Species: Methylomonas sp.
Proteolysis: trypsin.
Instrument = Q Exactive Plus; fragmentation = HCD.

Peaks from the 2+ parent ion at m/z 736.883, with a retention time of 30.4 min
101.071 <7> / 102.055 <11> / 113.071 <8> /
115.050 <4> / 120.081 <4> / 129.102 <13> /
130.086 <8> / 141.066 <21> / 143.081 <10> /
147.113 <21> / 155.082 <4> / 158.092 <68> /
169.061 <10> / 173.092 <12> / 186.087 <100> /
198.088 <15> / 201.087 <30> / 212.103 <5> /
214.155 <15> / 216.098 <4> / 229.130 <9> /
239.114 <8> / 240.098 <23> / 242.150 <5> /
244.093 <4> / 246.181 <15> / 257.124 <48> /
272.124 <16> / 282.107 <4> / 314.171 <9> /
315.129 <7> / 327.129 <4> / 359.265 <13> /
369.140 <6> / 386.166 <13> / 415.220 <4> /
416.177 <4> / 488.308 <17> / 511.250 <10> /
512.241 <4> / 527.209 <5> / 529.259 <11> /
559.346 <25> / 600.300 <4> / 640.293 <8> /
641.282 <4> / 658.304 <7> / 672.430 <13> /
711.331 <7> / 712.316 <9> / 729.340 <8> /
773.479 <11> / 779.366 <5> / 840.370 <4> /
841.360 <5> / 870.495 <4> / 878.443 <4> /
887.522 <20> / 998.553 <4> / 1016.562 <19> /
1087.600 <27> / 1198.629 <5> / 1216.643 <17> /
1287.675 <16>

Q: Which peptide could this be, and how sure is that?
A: NAAEAENTLAEIVK
Confidence: near certain

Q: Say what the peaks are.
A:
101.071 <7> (unknown) / 102.055 <11> (E immonium) / 113.071 <8> (unknown) /
115.050 <4> (unknown) / 120.081 <4> (unknown) / 129.102 <13> (y1-H2O+) /
130.086 <8> (y1-NH3+) / 141.066 <21> (unknown) / 143.081 <10> (internal AA) /
147.113 <21> (y1+) / 155.082 <4> (unknown) / 158.092 <68> (a2+) /
169.061 <10> (b2-NH3+) / 173.092 <12> (internal AE-CO) / 186.087 <100> (b2+) /
198.088 <15> (internal NT-H2O) / 201.087 <30> (internal AE) / 212.103 <5> (unknown) /
214.155 <15> (unknown) / 216.098 <4> (internal NT) / 229.130 <9> (a3+) /
239.114 <8> (b3-H2O+) / 240.098 <23> (b3-NH3+) / 242.150 <5> (unknown) /
244.093 <4> (internal EN) / 246.181 <15> (y2+) / 257.124 <48> (b3+) /
272.124 <16> (internal AAE) / 282.107 <4> (unknown) / 314.171 <9> (internal LAE) /
315.129 <7> (internal AEN) / 327.129 <4> (unknown) / 359.265 <13> (y3+) /
369.140 <6> (b4-NH3+) / 386.166 <13> (b4+) / 415.220 <4> (internal TLAE) /
416.177 <4> (internal AENT) / 488.308 <17> (y4+) / 511.250 <10> (unknown) /
512.241 <4> (unknown) / 527.209 <5> (unknown) / 529.259 <11> (unknown) /
559.346 <25> (y5+) / 600.300 <4> (unknown) / 640.293 <8> (unknown) /
641.282 <4> (unknown) / 658.304 <7> (unknown) / 672.430 <13> (y6+) /
711.331 <7> (unknown) / 712.316 <9> (unknown) / 729.340 <8> (unknown) /
773.479 <11> (y7+) / 779.366 <5> (unknown) / 840.370 <4> (unknown) /
841.360 <5> (unknown) / 870.495 <4> (y8-NH3+) / 878.443 <4> (unknown) /
887.522 <20> (y8+) / 998.553 <4> (y9-H2O+) / 1016.562 <19> (y9+) /
1087.600 <27> (y10+) / 1198.629 <5> (y11-H2O+) / 1216.643 <17> (y11+) /
1287.675 <16> (y12+)

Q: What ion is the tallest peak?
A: The ion b2+ accounts for m/z 186.087: the first 2 residues (NA), charge 1+.

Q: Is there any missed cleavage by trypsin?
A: None.

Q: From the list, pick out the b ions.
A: b2, b3 and b4.